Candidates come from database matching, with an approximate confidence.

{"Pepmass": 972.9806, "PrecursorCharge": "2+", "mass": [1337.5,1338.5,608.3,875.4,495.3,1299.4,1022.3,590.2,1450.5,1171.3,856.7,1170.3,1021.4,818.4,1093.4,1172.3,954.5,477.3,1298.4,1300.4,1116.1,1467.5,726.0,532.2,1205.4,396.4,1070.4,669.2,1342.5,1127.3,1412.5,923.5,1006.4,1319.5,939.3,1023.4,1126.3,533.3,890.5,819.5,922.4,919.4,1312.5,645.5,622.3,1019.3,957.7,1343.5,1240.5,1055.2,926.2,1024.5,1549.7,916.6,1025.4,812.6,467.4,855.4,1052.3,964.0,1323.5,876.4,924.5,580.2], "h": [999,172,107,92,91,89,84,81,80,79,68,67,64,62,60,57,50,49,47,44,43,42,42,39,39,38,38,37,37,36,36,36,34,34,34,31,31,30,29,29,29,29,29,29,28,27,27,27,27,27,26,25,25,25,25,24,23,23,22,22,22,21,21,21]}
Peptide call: TMYVIPFSMGPVGSPFSK (very high)
Calculated mass: 1943.9525 Da | Precursor mass error: -3.0 ppm | Intensity explained: 55% | Cleavages seen: 9 of 17 | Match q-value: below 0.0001 | Measured neutral mass: 1943.947 Da | Order not shown by the fragments: T1-Y3, P11-V12, G13-K18
Ions assigned: y6 = 622.3 | y8 = 818.4 | y9 = 875.4 | y10 = 1006.4 | y11 = 1093.4 | y12 = 1240.5 | y13 = 1337.5 | y13^2+ = 669.2 | y15 = 1549.7 | b4 = 495.3 | b5 = 608.3 | b8 = 939.3 | b9 = 1070.4 | b10 = 1127.3 | b12 = 1323.5 | y13-18 = 1319.5 | b5-18 = 590.2 | b9-18 = 1052.3 | a5 = 580.2 | y8 M+1 = 819.5 | y9 M+1 = 876.4 | y13 M+1 = 1338.5

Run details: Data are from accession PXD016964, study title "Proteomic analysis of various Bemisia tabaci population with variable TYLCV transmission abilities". Sample: Bemisia tabaci. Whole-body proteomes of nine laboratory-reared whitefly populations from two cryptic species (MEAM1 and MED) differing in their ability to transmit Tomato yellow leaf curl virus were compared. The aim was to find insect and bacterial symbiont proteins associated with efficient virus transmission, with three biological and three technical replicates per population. Adults ground in liquid nitrogen, TCA-acetone precipitation, urea solubilisation, DTT reduction, MMTS blocking, trypsin digestion, SPE desalting; nanoLC C18 on LTQ Orbitrap Velos, top-10 DDA, triplicate injections with blanks. Experimental condition: material: whole adult insects; medium: cotton seedlings. Proteins were proteolysed with trypsin. The experiment used LTQ Orbitrap Velos as its mass spectrometer. Fragment m/z values are accurate only to about 0.5.